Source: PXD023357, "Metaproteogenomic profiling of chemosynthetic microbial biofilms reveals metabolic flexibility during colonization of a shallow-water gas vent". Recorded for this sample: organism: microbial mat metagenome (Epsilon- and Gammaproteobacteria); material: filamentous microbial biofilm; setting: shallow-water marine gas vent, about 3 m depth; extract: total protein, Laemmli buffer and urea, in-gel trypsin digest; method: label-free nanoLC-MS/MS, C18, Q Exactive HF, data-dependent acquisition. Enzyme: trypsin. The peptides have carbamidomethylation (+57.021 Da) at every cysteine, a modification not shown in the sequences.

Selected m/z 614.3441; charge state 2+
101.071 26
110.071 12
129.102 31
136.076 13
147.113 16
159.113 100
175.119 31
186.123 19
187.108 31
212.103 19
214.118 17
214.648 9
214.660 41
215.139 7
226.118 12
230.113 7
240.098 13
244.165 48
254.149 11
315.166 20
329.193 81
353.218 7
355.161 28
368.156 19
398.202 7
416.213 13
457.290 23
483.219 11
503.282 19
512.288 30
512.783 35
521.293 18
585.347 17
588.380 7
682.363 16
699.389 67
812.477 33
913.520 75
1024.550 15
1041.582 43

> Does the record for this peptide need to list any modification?
No, none.

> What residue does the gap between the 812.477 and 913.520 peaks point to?
Observed 101.043, residue mass 101.048, matched to threonine (T).

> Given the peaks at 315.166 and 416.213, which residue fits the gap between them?
A residue mass of 101.048, that of threonine (T), matches the observed gap of 101.047.

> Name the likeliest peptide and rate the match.
SVQTLNQKPGR, very strong, 99%

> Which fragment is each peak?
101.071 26 Imm-Q
110.071 12 ?
129.102 31 ?
136.076 13 ?
147.113 16 ?
159.113 100 a(2)
175.119 31 y(1)
186.123 19 ?
187.108 31 b(2)
212.103 19 int. QT-H2O
214.118 17 ?
214.648 9 ?
214.660 41 ?
215.139 7 int. TL
226.118 12 ?
230.113 7 int. QT
240.098 13 ?
244.165 48 ?
254.149 11 ?
315.166 20 b(3)
329.193 81 y(3)
353.218 7 ?
355.161 28 ?
368.156 19 ?
398.202 7 b(4)-H2O
416.213 13 b(4)
457.290 23 y(4)
483.219 11 ?
503.282 19 ?
512.288 30 y(9)-H2O²⁺
512.783 35 y(9)-NH3²⁺
521.293 18 y(9)²⁺
585.347 17 y(5)
588.380 7 ?
682.363 16 y(6)-NH3
699.389 67 y(6)
812.477 33 y(7)
913.520 75 y(8)
1024.550 15 y(9)-NH3
1041.582 43 y(9)

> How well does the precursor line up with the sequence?
The error is +0.4 ppm, given a calculated m/z of 614.3438.